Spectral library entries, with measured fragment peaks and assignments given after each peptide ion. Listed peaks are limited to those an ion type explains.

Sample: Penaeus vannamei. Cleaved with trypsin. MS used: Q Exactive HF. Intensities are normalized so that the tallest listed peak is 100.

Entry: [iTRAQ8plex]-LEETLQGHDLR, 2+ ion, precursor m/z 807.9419
(101.071,3) <imm. Q>
(110.072,11) <imm. H>
(112.087,3) <imm. R-NH3>
(158.093,3) <y1-NH3>
(175.119,31) <y1>
(271.177,4) <y2-NH3>
(288.203,100) <y2>
(310.113,3) <int GHD>
(390.300,9) <a1>
(403.231,4) <y3>
(418.295,38) <b1>
(519.346,3) <a2>
(540.295,3) <y4>
(547.338,13) <b2>
(597.311,9) <y5>
(664.340,10) <b9++>
(676.383,8) <b3>
(708.351,3) <y6-NH3>
(725.373,7) <y6>
(759.418,5) <b4-H2O>
(777.429,8) <b4>
(798.928,9) <prec-H2O++>
(799.430,14) <prec-NH3++>
(838.453,5) <y7>
(872.503,3) <b5-H2O>
(890.511,5) <b5>
(939.507,11) <y8>
(1018.573,7) <b6>
(1050.522,3) <y9-H2O>
(1068.547,12) <y9>
(1075.590,4) <b7>
(1179.581,8) <y10-H2O>
(1180.585,9) <y10-H2O M+1>
(1197.587,26) <y10>
(1212.650,3) <b8>
(1310.672,52) <b9-NH3>
(1327.670,16) <b9>
P(correct): 0.99

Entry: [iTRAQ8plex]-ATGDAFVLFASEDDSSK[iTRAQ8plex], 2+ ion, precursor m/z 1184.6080
(244.093,5) <int GDA>
(305.210,39) <whole tag>
(348.251,10) <a1>
(376.247,100) <b1>
(451.316,51) <y1>
(459.286,12) <b2-H2O>
(477.296,23) <b2>
(534.318,10) <b3>
(538.349,21) <y2>
(625.381,60) <y3>
(649.348,85) <b4>
(692.389,8) <a5>
(720.384,47) <b5>
(740.408,31) <y4>
(839.457,18) <a6>
(855.445,16) <y5>
(867.451,77) <b6>
(938.530,9) <a7>
(966.520,69) <b7>
(984.481,8) <y6>
(1071.507,23) <y7>
(1079.606,48) <b8>
(1142.552,24) <y8>
(1175.613,9) <prec-H2O++>
(1176.099,9) <prec-NH3++>
(1198.682,5) <a9>
(1226.673,21) <b9>
(1289.611,24) <y9>
(1297.716,12) <b10>
(1402.699,22) <y10>
(1501.778,10) <y11>
(1628.825,6) <b13>
(1719.866,10) <y13>
(1743.860,8) <b14>
(1992.997,6) <y16>
P(correct): 0.99

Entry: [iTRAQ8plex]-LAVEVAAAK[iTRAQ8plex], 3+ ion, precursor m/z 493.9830
(102.056,21) <imm. E>
(305.208,34) <whole tag>
(418.294,41) <b1>
(451.315,100) <y1>
(489.331,51) <b2>
(522.354,41) <y2>
(588.396,28) <b3>
(593.389,26) <y3>
(664.429,19) <y4>
(717.443,84) <b4>
(816.511,15) <b5>
P(correct): 0.99